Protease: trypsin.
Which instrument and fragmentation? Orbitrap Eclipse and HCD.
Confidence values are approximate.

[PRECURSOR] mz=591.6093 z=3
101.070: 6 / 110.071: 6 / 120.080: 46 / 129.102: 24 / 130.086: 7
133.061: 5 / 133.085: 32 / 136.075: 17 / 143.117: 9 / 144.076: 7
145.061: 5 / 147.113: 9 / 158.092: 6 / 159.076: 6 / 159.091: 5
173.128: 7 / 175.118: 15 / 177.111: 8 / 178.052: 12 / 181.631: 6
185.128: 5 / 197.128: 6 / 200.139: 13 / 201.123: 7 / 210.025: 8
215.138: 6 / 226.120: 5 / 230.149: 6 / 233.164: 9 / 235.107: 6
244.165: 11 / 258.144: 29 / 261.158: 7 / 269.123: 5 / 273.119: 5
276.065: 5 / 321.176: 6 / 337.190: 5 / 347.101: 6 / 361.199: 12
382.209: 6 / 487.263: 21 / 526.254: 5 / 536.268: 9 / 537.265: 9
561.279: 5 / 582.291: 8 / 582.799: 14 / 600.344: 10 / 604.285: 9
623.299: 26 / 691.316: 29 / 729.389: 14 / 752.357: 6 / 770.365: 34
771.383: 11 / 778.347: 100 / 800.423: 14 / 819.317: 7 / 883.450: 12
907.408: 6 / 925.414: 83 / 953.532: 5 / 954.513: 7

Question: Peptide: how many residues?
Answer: 17 residues long.

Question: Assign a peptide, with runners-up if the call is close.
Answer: SGQSALC[+57.0215]DALFSSQSSK
Probability correct: 0.99
Lower-ranked matches: none in contention

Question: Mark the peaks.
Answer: 101.070: imm. Q | 120.080: imm. F | 129.102: y1-H2O | 130.086: y1-NH3 | 145.061: b2 | 147.113: y1 | 273.119: b3 | 321.176: y3 | 347.101: internal C[+57.0215]DA | 536.268: y5 | 623.299: y6 | 752.357: y7-H2O | 770.365: y7 | 883.450: y8

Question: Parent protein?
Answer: E3 SUMO-protein ligase RanBP2 (Ranbp2, Q9ERU9), residues 380 to 396.

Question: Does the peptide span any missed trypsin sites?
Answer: None.

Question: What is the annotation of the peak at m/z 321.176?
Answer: At m/z 321.176 the ion is y3, which denotes the last 3 residues (SSK), charge 1+.

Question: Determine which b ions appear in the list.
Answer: b2 and b3.